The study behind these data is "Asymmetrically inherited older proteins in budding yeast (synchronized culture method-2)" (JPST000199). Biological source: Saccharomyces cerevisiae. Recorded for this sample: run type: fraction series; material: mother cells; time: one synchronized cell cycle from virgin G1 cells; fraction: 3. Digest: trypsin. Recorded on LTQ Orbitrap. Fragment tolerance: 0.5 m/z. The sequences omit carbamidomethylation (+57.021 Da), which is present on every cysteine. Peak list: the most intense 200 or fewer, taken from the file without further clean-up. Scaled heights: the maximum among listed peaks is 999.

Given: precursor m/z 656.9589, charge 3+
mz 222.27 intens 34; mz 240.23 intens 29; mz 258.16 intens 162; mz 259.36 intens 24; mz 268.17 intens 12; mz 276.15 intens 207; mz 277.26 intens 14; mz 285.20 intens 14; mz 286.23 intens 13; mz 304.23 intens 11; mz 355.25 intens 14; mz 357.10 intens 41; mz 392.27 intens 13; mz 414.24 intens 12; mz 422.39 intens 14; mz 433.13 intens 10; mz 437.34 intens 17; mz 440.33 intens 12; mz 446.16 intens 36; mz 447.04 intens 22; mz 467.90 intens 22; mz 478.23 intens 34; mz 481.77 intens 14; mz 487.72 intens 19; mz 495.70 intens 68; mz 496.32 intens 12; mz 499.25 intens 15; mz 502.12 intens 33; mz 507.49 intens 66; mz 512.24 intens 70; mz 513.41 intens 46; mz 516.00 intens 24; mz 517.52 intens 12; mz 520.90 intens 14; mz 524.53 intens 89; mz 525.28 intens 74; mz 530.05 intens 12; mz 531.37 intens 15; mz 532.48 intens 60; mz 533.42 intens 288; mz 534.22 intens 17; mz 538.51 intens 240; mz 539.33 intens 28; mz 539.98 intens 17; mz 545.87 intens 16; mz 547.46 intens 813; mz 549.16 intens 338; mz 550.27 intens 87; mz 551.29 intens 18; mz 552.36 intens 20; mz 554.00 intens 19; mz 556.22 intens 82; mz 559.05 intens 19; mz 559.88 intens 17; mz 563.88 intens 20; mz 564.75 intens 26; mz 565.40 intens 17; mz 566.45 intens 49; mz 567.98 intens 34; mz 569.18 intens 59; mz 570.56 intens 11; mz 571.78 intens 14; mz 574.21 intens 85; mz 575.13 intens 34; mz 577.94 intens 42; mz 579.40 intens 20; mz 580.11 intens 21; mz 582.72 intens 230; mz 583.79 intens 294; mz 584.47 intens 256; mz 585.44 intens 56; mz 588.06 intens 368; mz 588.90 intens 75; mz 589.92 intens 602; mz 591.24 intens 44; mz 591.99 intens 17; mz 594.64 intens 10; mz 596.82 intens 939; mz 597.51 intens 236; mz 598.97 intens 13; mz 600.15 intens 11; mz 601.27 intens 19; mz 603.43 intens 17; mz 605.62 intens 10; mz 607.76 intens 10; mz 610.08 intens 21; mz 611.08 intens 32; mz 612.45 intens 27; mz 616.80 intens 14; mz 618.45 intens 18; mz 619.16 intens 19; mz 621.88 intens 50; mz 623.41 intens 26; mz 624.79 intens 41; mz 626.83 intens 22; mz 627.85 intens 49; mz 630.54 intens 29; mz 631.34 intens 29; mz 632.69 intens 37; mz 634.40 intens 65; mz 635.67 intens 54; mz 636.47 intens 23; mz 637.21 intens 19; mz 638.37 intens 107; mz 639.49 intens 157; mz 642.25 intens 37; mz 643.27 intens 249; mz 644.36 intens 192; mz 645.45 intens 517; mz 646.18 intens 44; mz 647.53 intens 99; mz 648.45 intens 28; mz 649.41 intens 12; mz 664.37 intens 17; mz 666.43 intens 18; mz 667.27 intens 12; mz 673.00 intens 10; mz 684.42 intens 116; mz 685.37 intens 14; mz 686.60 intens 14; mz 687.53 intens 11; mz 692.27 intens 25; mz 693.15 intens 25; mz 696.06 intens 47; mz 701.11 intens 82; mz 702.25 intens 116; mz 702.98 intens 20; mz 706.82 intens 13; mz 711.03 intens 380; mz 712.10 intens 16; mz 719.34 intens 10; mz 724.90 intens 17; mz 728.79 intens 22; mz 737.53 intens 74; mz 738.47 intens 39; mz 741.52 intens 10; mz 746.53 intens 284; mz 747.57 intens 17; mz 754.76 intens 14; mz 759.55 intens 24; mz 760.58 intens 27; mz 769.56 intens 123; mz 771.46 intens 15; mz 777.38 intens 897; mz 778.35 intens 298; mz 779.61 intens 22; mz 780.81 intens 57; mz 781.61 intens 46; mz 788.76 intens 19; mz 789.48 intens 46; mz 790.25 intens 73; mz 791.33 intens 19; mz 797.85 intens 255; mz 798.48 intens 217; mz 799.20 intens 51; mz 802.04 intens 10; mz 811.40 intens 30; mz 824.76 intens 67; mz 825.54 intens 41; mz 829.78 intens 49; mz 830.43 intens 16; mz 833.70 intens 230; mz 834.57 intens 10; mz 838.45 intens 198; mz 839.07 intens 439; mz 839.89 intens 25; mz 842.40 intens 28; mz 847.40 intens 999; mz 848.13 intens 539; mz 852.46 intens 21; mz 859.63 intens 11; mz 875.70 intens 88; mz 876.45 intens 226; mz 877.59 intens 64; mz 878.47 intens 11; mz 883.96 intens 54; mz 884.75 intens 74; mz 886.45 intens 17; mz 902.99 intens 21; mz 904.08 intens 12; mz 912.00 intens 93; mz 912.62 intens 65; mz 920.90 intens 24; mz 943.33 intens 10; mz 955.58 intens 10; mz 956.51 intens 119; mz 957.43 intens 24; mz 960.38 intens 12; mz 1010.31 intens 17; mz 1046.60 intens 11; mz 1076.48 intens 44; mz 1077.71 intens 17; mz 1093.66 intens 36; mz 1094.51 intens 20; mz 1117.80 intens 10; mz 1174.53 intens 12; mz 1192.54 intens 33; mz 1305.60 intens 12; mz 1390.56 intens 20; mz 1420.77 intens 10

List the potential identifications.
SDTAGHDSANHVIDASDEK, 0.99

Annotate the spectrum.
[(478.23, "y4"), (549.16, "y5"), (777.38, "y7"), (876.45, "y8"), (643.27, "y12++"), (701.11, "y13++"), (769.56, "y14++"), (797.85, "y15++"), (833.70, "y16++"), (556.22, "y16+++"), (883.96, "y17++"), (589.92, "y17+++"), (569.18, "b6"), (684.42, "b7"), (842.40, "b9"), (956.51, "b10"), (547.46, "b11++"), (1192.54, "b12"), (596.82, "b12++"), (711.03, "b14++"), (746.53, "b15++"), (847.40, "b17++"), (912.00, "b18++"), (258.16, "y2-H2O"), (357.10, "b4-H2O"), (538.51, "b11-H2O++"), (838.45, "b17-H2O++"), (276.15, "y2 or a3"), (550.27, "y5 iso1"), (685.37, "b7 iso1"), (778.35, "y7 iso1"), (877.59, "y8 iso1"), (957.43, "b10 iso1")]

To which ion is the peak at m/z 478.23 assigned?
Ion: y4. m/z: 478.23. Corresponds to the last 4 residues (SDEK), charge 1+.

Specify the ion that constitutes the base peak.
m/z: 847.40 | Ion: b17++ | Description: the first 17 residues (SDTAGHDSANHVIDASD), charge 2+

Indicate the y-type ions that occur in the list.
y4, y5, y7, y8, y12, y13, y14, y15, y16 and y17.

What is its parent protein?
Kelch repeat-containing protein 1 (KEL1, P38853), residues 727 to 745.